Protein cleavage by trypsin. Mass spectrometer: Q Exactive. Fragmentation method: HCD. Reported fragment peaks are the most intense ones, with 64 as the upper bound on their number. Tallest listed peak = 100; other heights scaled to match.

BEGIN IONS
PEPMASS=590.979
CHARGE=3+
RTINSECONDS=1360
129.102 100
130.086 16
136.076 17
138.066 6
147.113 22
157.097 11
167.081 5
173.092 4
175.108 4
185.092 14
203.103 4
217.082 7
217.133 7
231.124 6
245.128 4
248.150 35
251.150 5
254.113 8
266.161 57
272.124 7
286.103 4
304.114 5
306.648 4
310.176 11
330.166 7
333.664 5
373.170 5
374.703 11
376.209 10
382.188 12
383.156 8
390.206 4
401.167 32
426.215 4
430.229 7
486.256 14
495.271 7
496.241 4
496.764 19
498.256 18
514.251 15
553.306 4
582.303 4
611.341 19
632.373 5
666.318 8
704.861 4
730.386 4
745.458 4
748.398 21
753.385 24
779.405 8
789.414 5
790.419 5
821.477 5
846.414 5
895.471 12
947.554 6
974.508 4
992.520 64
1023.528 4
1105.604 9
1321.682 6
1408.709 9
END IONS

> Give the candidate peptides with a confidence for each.
HKPSSELPFHLSTYK
Probability: 0.99

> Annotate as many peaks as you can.
y1-H2O	129.102
y1-NH3	130.086
imm. Y	136.076
y1	147.113
internal PS-CO	157.097
internal PS-H2O	167.081
internal PS	185.092
internal SE	217.082
internal PF-CO	217.133
internal PF	245.128
b2-H2O	248.150
internal HL	251.150
internal PSS-H2O	254.113
b2	266.161
internal PSS	272.124
internal SSE-H2O	286.103
internal SSE	304.114
y2	310.176
internal SEL	330.166
b6 2+	333.664
y6 2+	374.703
internal PFH	382.188
b7 2+	390.206
internal PSSE	401.167
internal LPFH	495.271
y8 2+	496.764
y4	498.256
internal PSSEL	514.251
y9 2+	553.306
internal PFHLS	582.303
y5	611.341
b6	666.318
y12 2+	704.861
y6-H2O	730.386
y6	748.398
y13 2+	753.385
b7	779.405
y7	895.471
y8-H2O	974.508
y8	992.520
b9	1023.528
y9	1105.604
y11	1321.682
y12	1408.709

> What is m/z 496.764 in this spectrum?
m/z 496.764 is identified as y8 2+, representing the last 8 residues (PFHLSTYK), charge 2+.

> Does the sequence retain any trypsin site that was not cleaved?
None were missed.